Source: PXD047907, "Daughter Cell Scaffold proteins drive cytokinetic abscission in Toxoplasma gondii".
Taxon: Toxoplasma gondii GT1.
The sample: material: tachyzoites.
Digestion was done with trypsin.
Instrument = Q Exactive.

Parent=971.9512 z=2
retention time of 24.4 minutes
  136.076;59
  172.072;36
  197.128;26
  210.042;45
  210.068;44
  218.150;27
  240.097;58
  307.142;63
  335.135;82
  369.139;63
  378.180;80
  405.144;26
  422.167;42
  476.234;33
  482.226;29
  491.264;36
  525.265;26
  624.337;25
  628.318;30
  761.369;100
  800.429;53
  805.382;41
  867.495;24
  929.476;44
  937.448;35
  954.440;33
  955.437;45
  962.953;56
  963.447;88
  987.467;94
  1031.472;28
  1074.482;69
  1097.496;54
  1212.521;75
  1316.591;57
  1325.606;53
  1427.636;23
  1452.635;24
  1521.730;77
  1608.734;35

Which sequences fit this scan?
NGYSPVIDC[Carbamidomethyl]HTAHIAC[Carbamidomethyl]K
Assignment confidence: 99%
Other candidates: none close

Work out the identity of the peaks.
- y2, 307.142
- y3, 378.180
- y4, 491.264
- y5, 628.318
- y9, 1097.496
- y10, 1212.521
- y11, 1325.606
- y13, 1521.730
- y13 2+, 761.369
- b2, 172.072
- b3, 335.135
- b4, 422.167
- b13, 1452.635
- b4-NH3, 405.144
- p-H2O 2+, 962.953
- internal PV, 197.128
- Imm-Y, 136.076
- p-H2O 2+ 13C, 963.447